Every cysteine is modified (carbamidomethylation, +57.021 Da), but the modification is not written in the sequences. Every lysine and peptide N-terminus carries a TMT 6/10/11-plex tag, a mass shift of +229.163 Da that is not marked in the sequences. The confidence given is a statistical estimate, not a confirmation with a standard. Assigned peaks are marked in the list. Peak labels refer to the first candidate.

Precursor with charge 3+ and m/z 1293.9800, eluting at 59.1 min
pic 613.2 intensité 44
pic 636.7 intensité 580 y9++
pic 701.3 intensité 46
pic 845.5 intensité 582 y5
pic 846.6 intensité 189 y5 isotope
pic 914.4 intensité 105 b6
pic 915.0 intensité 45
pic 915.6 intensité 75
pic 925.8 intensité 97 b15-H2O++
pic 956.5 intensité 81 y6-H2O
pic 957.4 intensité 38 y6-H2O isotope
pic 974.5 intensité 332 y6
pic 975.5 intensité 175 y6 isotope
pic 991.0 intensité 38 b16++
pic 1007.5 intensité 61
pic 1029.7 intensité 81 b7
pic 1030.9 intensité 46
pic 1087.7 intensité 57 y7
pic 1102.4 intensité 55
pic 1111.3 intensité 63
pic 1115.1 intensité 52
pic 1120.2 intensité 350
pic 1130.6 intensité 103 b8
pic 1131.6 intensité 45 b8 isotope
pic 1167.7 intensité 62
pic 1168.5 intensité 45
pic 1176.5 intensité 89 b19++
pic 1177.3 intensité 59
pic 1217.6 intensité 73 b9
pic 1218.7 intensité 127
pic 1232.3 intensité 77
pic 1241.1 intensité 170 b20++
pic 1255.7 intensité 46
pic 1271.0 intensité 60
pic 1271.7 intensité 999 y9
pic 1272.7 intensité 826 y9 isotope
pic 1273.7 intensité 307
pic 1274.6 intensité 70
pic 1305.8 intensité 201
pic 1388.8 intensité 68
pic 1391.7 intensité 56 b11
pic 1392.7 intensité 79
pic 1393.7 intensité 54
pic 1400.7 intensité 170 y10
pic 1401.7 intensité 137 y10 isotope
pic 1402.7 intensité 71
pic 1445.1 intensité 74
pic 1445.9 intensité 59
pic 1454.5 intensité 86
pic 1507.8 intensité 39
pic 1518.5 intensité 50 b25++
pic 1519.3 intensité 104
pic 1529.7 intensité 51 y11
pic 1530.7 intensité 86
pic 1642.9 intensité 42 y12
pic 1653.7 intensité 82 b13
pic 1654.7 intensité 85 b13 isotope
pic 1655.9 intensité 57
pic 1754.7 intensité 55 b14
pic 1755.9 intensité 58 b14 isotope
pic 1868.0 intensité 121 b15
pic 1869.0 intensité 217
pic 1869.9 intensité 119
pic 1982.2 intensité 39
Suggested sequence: ETINNLDTSSSDFTILQEIEEPSLEPENEK (almost certain, 99%)
Modifications: only the fixed ones
Mass error: -0.5 ppm
Intensity explained: 65%
Backbone bonds with an ion: 16 of 29
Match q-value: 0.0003
Protein match: Scaffold attachment factor B1 (SAFB, Q15424)
Protein positions: 187-216
Organism: Homo sapiens
Measured neutral mass: 3878.918 Da

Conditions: The sample comes from Homo sapiens. Lysates reduced (TCEP), alkylated (iodoacetamide), SP3 on-bead Lys-C/trypsin digestion, TMT labelling, pooling, high-pH reversed-phase fractionation into 24 fractions; LC-MS/MS with FAIMS on Orbitrap Fusion. Experimental condition: material: cell line lysate. The protease used was trypsin. Instrument: Orbitrap Fusion, CID. Fragment m/z values are accurate only to about 0.5.